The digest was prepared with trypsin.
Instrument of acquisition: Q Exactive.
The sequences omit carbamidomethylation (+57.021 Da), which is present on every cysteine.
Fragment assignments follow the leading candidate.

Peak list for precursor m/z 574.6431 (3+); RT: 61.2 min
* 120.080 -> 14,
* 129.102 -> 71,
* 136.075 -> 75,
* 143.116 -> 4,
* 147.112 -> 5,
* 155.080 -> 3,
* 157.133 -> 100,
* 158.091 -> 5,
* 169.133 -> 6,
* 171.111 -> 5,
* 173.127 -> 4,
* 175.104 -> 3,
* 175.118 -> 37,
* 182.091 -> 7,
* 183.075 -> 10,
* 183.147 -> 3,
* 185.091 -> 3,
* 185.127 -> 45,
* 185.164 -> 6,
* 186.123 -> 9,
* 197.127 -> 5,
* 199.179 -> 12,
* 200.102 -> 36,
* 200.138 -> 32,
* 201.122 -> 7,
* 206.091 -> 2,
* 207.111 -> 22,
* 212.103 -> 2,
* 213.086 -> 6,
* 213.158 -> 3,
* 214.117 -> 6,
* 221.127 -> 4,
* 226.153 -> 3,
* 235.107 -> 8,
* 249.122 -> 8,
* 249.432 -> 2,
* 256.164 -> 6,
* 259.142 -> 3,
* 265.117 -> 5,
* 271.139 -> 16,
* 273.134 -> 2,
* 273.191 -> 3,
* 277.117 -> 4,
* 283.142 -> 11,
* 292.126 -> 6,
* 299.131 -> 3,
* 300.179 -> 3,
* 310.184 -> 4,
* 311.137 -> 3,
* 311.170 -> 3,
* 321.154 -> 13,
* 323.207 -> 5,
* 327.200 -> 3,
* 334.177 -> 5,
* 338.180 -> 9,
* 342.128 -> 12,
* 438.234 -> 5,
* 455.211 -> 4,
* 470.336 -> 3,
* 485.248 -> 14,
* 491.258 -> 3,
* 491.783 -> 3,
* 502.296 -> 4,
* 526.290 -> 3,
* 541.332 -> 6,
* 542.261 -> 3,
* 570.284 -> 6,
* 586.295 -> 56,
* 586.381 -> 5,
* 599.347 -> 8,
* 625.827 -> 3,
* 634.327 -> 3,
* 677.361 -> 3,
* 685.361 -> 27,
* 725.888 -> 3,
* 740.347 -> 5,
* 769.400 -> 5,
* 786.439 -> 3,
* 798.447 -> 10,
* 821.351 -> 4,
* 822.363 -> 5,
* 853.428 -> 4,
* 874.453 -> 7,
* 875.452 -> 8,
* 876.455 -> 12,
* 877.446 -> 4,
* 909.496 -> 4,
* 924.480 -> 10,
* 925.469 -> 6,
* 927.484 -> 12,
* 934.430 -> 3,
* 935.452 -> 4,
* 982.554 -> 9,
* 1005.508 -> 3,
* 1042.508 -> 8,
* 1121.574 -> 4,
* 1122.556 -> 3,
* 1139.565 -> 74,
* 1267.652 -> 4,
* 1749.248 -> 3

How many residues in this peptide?
15 residues long.

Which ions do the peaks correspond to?
157.133 -> a2+, 136.075 -> immonium Y, 1139.565 -> y9+, 586.295 -> y4+, 185.127 -> b2+, 175.118 -> y1+, 200.102 -> internal-AQ, 200.138 -> internal-AK, 685.361 -> y5+, 271.139 -> internal-AQA, 485.248 -> y3+, 120.080 -> immonium F, 321.154 -> y2-NH3+, 927.484 -> y7+, 342.128 -> internal-PDE, 283.142 -> internal-FY-CO, 798.447 -> y6+, 924.480 -> b9+, 338.180 -> y2+, 1042.508 -> y8+, 249.122 -> internal-TF, 201.122 -> internal-VT, 185.164 -> internal-LV-CO, 256.164 -> b3+, 213.086 -> internal-PD, 570.284 -> y9++, 158.091 -> y1-NH3+, 438.234 -> b5-NH3+, 334.177 -> y5-H2O++, 769.400 -> y13++, 455.211 -> internal-PDEL, 221.127 -> internal-TF-CO, 173.127 -> internal-VT-CO, 1267.652 -> y10+, 311.137 -> internal-FY, 213.158 -> internal-LV, 226.153 -> internal-KP, 625.827 -> y10-NH3++, 185.091 -> internal-PD-CO

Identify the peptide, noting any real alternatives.
ALAQAKPDELVTFYR, probability 99%

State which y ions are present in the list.
y1, y2, y3, y4, y5, y6, y7, y8, y9, y10 and y13.

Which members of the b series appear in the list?
b2, b3 and b9.

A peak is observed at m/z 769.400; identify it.
The m/z 769.400 peak is y13++, meaning the last 13 residues (AQAKPDELVTFYR), charge 2+.

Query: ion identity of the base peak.
The signal at m/z 157.133 is annotated a2+: the first 2 residues (AL), charge 1+, minus CO.